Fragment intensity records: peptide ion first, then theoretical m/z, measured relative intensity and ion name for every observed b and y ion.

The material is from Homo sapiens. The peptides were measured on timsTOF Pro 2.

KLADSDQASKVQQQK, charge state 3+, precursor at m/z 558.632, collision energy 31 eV
1. m_z: 1159.6066 rel_int: 562 assignment: y10
2. m_z: 916.5211 rel_int: 842 assignment: y8
3. m_z: 773.3970 rel_int: 474 assignment: y14 2+
4. m_z: 764.3917 rel_int: 386 assignment: b14 2+
5. m_z: 758.4519 rel_int: 404 assignment: y6
6. m_z: 758.3679 rel_int: 719 assignment: b7
7. m_z: 716.8550 rel_int: 842 assignment: y13 2+
8. m_z: 700.3624 rel_int: 351 assignment: b13 2+
9. m_z: 681.3364 rel_int: 1000 assignment: y12 2+
10. m_z: 630.3569 rel_int: 474 assignment: y5
11. m_z: 630.3093 rel_int: 228 assignment: b6
12. m_z: 623.8229 rel_int: 807 assignment: y11 2+
13. m_z: 531.2885 rel_int: 386 assignment: y4
14. m_z: 522.7935 rel_int: 491 assignment: y9 2+
15. m_z: 423.2456 rel_int: 825 assignment: y7 2+
16. m_z: 315.6821 rel_int: 614 assignment: y5 2+
17. m_z: 275.1714 rel_int: 702 assignment: y2

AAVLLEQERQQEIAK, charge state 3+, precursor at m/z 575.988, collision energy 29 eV
1. m_z: 1371.7227 rel_int: 39 assignment: y11
2. m_z: 1129.5961 rel_int: 213 assignment: y9
3. m_z: 1001.5374 rel_int: 225 assignment: y8
4. m_z: 872.4948 rel_int: 43 assignment: y7
5. m_z: 827.9598 rel_int: 326 assignment: y14 2+
6. m_z: 792.4412 rel_int: 213 assignment: y13 2+
7. m_z: 742.9070 rel_int: 601 assignment: y12 2+
8. m_z: 716.3937 rel_int: 128 assignment: y6
9. m_z: 686.3650 rel_int: 1000 assignment: y11 2+
10. m_z: 629.8229 rel_int: 167 assignment: y10 2+
11. m_z: 588.3351 rel_int: 116 assignment: y5
12. m_z: 565.3016 rel_int: 240 assignment: y9 2+
13. m_z: 501.2724 rel_int: 291 assignment: y8 2+
14. m_z: 468.3181 rel_int: 151 assignment: b5
15. m_z: 460.2766 rel_int: 143 assignment: y4
16. m_z: 436.7511 rel_int: 81 assignment: y7 2+
17. m_z: 355.2340 rel_int: 93 assignment: b4
18. m_z: 331.2340 rel_int: 279 assignment: y3
19. m_z: 242.1499 rel_int: 302 assignment: b3
20. m_z: 218.1499 rel_int: 85 assignment: y2

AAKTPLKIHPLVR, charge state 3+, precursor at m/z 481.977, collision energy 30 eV
1. m_z: 1072.6990 rel_int: 78 assignment: y9
2. m_z: 975.6462 rel_int: 164 assignment: y8
3. m_z: 862.5621 rel_int: 203 assignment: y7
4. m_z: 734.4672 rel_int: 383 assignment: y6
5. m_z: 621.3831 rel_int: 1000 assignment: y5
6. m_z: 587.3770 rel_int: 109 assignment: y10 2+
7. m_z: 536.8531 rel_int: 578 assignment: y9 2+
8. m_z: 488.3268 rel_int: 500 assignment: y8 2+
9. m_z: 484.3242 rel_int: 648 assignment: y4
10. m_z: 469.2769 rel_int: 164 assignment: b5
11. m_z: 431.7847 rel_int: 344 assignment: y7 2+
12. m_z: 387.2714 rel_int: 727 assignment: y3
13. m_z: 372.2242 rel_int: 391 assignment: b4
14. m_z: 311.1952 rel_int: 406 assignment: y5 2+
15. m_z: 274.1874 rel_int: 94 assignment: y2